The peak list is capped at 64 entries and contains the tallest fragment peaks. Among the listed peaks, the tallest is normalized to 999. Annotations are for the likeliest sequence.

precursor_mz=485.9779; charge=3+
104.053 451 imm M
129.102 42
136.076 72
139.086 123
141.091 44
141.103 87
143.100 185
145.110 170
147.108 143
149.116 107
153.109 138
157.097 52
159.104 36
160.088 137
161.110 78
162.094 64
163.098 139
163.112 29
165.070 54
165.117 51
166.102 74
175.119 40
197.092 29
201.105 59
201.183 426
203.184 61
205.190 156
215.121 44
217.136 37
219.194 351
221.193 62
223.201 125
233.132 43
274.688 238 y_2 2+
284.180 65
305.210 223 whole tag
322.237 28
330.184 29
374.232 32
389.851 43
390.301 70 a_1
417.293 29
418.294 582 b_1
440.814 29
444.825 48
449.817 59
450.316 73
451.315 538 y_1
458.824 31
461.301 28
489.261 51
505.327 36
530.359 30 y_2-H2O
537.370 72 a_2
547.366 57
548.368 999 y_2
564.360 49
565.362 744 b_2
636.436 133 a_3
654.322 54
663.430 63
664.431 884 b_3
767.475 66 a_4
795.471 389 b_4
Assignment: [+304.2054]-IFVMIPK[+304.2054]
Certainty: 0.99
Modified residues: an iTRAQ 8-plex tag on the N-terminus and an iTRAQ 8-plex tag on K7
Precursor mass error: -1.8 ppm
Explained intensity: 57%
Backbone bonds with an ion: 6 of 6
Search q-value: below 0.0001
Taxon: Acanthochromis polyacanthus
Order taken from the database: none

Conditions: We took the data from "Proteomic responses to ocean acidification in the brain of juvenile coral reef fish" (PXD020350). Biological source: Acanthochromis polyacanthus. Conditions of this sample: material: whole brain; time: juvenile, 5 weeks old; extract: protein, tryptic peptides, SCX fractionated; mixed channels: control and elevated CO2 (short-term, long-term, inter-generational) for sensitive and tolerant parental phenotypes. Digestion: trypsin. The mass spectrometer was Q Exactive HF.